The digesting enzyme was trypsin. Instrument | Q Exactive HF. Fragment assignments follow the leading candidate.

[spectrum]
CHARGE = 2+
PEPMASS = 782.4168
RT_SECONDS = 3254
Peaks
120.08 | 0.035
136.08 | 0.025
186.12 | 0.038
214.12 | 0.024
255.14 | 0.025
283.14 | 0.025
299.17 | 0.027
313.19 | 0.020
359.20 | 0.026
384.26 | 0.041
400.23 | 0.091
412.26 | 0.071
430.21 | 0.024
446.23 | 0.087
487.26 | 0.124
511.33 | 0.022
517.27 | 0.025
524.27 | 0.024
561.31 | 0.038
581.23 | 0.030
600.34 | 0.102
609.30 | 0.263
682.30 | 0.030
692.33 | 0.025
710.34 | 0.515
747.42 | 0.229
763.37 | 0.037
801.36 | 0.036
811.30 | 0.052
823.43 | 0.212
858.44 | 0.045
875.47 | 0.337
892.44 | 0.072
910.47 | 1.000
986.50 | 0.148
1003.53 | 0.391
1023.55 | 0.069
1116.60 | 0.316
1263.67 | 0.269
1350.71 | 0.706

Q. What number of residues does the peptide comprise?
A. The peptide is 14 residues long.

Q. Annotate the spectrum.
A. 400.23: y4+, 487.26: y5+ +S, 600.34: y6+ +L, 747.42: y7+ +F, 875.47: y8+ +Q, 1003.53: y9+ +Q, 1116.60: y10+ +L, 1263.67: y11+ +F, 1350.71: y12+ +S, 214.12: b2+ +NV, 561.31: b5+ +SFL, 858.44: y8-NH3+, 986.50: y9-NH3+, 283.14: b3-H2O+, 430.21: b4-H2O+, 186.12: a2+, 120.08: F immonium

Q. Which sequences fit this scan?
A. NVSFLQQFLSPAGR
ID confidence: 99%
Not ruled out: none found

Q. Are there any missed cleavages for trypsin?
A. Count: 0.

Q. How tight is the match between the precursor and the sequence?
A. By calculation the m/z is 782.4175, which means an error of -0.9 ppm.

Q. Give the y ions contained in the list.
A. y4, y5, y6, y7, y8, y9, y10, y11 and y12.

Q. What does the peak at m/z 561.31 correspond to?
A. The ion at m/z 561.31 is b5+, corresponding to the first 5 residues (NVSFL), charge 1+.